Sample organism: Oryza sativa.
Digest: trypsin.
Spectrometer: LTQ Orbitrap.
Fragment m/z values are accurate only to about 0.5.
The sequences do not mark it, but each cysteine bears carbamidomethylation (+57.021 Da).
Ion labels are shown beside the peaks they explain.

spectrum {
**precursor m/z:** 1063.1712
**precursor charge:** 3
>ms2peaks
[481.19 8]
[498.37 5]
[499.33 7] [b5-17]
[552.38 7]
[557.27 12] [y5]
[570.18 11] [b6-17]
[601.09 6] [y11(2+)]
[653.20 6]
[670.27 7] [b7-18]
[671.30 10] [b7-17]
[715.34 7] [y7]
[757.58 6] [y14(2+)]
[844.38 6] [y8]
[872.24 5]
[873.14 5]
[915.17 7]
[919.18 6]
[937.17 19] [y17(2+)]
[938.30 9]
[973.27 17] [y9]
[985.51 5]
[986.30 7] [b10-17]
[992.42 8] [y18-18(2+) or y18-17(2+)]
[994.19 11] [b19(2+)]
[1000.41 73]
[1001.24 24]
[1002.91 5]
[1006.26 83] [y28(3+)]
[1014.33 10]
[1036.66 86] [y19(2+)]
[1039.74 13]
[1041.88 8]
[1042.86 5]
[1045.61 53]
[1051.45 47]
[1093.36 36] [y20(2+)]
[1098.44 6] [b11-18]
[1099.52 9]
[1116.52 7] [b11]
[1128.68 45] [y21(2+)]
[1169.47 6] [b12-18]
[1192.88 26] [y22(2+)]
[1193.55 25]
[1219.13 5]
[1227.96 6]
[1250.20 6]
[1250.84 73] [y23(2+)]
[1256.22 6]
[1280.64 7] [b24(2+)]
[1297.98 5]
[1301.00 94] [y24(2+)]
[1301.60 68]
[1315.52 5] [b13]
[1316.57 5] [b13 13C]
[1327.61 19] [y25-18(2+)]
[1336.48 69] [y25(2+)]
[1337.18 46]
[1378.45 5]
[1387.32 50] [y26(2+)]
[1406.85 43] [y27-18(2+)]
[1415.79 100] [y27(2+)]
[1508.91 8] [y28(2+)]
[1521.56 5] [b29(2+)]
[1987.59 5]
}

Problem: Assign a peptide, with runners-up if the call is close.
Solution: GNWGTATDEALAQETEEALKVEESAPIAEK - very strong

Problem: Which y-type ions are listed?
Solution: y5, y7, y8, y9, y11, y14, y17, y19, y20, y21, y22, y23, y24, y25, y26, y27 and y28.